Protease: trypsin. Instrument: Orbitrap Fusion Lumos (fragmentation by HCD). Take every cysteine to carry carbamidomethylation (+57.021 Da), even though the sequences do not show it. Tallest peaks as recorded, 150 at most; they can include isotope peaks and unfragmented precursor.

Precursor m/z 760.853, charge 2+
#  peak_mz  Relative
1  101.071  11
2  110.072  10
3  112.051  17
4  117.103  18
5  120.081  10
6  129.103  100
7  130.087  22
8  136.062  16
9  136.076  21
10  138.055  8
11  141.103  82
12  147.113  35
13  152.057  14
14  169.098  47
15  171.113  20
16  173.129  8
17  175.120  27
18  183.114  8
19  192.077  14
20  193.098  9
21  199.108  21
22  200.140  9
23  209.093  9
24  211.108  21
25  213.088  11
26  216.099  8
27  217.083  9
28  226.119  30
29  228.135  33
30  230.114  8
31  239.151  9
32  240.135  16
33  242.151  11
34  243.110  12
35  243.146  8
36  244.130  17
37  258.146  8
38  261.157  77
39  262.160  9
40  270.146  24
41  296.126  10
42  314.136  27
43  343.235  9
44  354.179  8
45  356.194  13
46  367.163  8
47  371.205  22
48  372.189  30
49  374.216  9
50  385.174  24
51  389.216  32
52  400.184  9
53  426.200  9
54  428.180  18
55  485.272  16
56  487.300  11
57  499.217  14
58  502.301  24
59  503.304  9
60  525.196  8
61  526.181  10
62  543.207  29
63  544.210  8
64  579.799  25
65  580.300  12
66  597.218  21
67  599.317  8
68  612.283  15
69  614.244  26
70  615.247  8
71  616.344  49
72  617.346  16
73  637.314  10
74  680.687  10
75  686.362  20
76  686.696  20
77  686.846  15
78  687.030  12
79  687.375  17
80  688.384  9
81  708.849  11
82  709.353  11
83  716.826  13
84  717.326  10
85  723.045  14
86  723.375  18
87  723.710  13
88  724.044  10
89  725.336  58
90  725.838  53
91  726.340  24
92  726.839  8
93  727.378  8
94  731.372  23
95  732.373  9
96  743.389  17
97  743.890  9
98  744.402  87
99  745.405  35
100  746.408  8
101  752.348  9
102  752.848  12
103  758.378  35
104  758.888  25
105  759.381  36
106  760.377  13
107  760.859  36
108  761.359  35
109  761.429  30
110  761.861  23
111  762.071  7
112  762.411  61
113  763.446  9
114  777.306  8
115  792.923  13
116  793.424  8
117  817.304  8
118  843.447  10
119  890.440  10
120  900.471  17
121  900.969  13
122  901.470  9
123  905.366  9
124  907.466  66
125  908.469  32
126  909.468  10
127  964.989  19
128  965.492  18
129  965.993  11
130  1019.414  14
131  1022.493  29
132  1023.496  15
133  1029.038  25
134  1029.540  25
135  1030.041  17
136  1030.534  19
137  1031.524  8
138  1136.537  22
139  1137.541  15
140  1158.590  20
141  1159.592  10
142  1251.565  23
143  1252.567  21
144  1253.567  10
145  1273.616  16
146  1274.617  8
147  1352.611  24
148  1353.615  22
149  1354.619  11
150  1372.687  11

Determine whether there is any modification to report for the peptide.
None.

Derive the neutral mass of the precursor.
From (m/z − 1.00728) × 2 we get 1519.691 Da.

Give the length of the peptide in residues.
Length: 14 residues.

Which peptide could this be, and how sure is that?
APTDNDYGANLQNK
How sure: 0.99
Close rivals: none found

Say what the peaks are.
101.07 immonium Q
129.10 y1-18
130.09 y1-17
136.08 immonium Y
141.10 a2
147.11 y1
169.10 b2
171.11 internal PT-28
199.11 internal PT
200.14 internal NL-28
217.08 internal TD
228.14 internal NL
242.15 a3
243.11 internal QN
243.15 y2-18
244.13 y2-17
261.16 y2
262.16 y2 13C
270.15 b3
296.13 internal PTD-18
314.14 internal PTD
356.19 internal NLQ
367.16 b4-18
371.21 y3-18
372.19 y3-17
385.17 b4
389.22 y3
428.18 internal PTDN
485.27 y4-17
499.22 b5
502.30 y4
503.30 y4 13C
543.21 internal PTDND
544.21 internal PTDND 13C
597.22 b6-17
599.32 y5-17
614.24 b6
615.25 b6 13C
616.34 y5
617.35 y5 13C
687.38 y6
688.38 y6 13C
716.83 y13-17^2+
717.33 y13-17^2+ 13C
725.34 y13^2+
725.84 y13^2+ 13C
726.34 y13^2+ 13C2
726.84 y13^2+ 13C3
727.38 y7-17
744.40 y7
745.41 y7 13C
746.41 y7 13C2
752.35 p-17^2+
752.85 p-17^2+ 13C
760.86 p^2+
761.36 p^2+ 13C
761.86 p^2+ 13C2
777.31 b7
817.30 b8-17
890.44 y8-17
905.37 b9
907.47 y8
908.47 y8 13C
909.47 y8 13C2
1019.41 b10
1022.49 y9
1023.50 y9 13C
1136.54 y10
1137.54 y10 13C
1251.57 y11
1252.57 y11 13C
1253.57 y11 13C2
1352.61 y12
1353.62 y12 13C
1354.62 y12 13C2